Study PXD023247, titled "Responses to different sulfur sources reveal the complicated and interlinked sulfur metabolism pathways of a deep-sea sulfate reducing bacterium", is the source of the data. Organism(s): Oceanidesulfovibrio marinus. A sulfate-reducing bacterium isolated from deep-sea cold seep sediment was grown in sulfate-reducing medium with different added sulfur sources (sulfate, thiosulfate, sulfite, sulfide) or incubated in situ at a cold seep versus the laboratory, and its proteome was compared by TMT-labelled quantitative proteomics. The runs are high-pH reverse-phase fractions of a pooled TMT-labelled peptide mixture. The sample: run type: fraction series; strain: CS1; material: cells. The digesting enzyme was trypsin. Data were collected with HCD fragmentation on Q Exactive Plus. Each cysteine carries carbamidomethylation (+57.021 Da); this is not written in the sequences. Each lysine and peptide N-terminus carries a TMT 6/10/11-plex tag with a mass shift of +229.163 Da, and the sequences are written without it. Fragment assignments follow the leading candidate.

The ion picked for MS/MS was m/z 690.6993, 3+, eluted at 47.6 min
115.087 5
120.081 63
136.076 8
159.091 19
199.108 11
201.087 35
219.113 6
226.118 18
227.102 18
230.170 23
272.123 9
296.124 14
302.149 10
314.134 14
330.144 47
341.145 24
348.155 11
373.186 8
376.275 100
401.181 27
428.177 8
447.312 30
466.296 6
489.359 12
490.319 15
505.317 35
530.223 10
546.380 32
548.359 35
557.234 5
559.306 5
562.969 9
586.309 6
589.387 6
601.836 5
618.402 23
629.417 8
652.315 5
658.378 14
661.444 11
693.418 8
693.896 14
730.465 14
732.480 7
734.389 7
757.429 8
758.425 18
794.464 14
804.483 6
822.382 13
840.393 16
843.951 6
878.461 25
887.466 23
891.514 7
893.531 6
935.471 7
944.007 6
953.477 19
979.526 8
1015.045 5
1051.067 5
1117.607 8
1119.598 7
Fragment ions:
| m/z | ion |
|---|---|
| 376.275 | y1 |
| 505.317 | y2 |
| 618.402 | y3 |
| 804.483 | y4 |
| 891.514 | y5 |
| 1117.607 | y7 |
| 559.306 | y7^2 |
| 652.315 | b4 |
| 840.393 | b6 |
| 953.477 | b7 |
| 822.382 | b6-H2O |
| 935.471 | b7-H2O |
| 296.124 | int PES-H2O |
| 314.134 | int PES |
| 136.076 | imm Y |
| 159.091 | imm W |
| 230.170 | whole tag |
Match: DGSYTSLPESWLEK (prob. 0.99)
Elemental formula: C88[13C]8H146N18[15N]2O30
Bonds covered: 8 of 13
Protein: ATP-dependent helicase (DQK91_13335, A0A6P1ZEV6)
Taxon: Oceanidesulfovibrio marinus
Precursor neutral mass: 2069.076 Da
Residues the ladder does not order: D1-Y4, T5-S6, P8-E9